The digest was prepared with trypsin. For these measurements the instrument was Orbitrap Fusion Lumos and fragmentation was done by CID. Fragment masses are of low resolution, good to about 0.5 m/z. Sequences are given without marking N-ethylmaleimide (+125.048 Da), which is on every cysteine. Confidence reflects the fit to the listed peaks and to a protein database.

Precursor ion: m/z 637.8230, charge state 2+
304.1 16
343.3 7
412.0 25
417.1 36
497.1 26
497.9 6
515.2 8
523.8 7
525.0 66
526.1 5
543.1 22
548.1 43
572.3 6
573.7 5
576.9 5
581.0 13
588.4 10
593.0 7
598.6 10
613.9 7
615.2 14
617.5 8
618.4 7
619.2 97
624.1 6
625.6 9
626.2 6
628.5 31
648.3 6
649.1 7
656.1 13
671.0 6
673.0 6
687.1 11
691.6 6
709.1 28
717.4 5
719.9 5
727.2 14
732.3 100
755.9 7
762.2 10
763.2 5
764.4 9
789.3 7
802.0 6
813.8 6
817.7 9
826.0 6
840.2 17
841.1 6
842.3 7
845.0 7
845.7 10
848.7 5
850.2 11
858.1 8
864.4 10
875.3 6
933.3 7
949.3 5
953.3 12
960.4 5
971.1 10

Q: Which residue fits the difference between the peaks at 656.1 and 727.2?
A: Peak-to-peak difference 71.1; matches alanine (A), residue mass 71.0.

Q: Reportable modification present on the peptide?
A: None to report.

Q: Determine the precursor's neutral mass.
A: The expression (m/z − 1.00728) × 2 evaluates to 1273.631 Da.

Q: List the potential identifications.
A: {"EANDIIAMLER": "99%"}

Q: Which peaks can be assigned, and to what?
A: y2 304.1; b4-H2O 412.0; y3 417.1; a5 515.2; b5-H2O 525.0; b5 543.1; y4 548.1; y5 619.2; precursor-H2O²⁺ 628.5; b6 656.1; b7 727.2; y6 732.3; b8-H2O 840.2; b8-H2O iso1 841.1; b9-H2O 953.3; y8 960.4

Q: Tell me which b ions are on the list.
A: b5, b6 and b7.

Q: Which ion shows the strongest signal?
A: m/z 732.3 corresponds to y6, i.e. the last 6 residues (IAMLER), charge 1+.

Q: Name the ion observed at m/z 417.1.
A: For m/z 417.1, the assignment is y3: the last 3 residues (LER), charge 1+.